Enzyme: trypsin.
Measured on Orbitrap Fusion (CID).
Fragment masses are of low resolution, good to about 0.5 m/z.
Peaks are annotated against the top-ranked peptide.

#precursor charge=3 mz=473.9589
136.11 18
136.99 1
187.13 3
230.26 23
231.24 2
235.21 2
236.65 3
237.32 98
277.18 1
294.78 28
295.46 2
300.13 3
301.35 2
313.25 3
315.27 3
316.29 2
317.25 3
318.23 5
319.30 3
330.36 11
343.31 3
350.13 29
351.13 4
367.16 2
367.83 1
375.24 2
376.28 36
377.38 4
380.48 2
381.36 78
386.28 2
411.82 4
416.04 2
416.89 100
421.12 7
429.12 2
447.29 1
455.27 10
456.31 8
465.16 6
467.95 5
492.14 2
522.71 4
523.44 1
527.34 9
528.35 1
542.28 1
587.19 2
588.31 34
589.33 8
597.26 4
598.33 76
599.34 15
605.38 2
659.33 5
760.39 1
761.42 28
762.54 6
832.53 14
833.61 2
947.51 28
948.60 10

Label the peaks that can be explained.
136.11: imm(Y), 237.32: y2(2+), 294.78: y3(2+), 315.27: a1, 330.36: y4(2+), 343.31: b1, 376.28: y1, 377.38: y1+i, 381.36: b5(2+), 411.82: y5(2+), 416.89: b6(2+), 455.27: y2-18, 467.95: p-18(3+), 522.71: b8(2+), 527.34: b3, 528.35: b3+i, 588.31: y3, 589.33: y3+i, 598.33: b4, 599.34: b4+i, 659.33: y4, 761.42: b5, 762.54: b5+i, 832.53: b6, 833.61: b6+i, 947.51: b7, 948.60: b7+i

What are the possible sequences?
[TMT6plex]-ILAAYADPK[TMT6plex]
Posterior probability: 99%

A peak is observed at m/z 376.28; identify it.
For m/z 376.28, the assignment is y1: the last residue (K), charge 1+.

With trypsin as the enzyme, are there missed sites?
None were missed.

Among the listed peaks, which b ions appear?
b1, b3, b4, b5, b6, b7 and b8.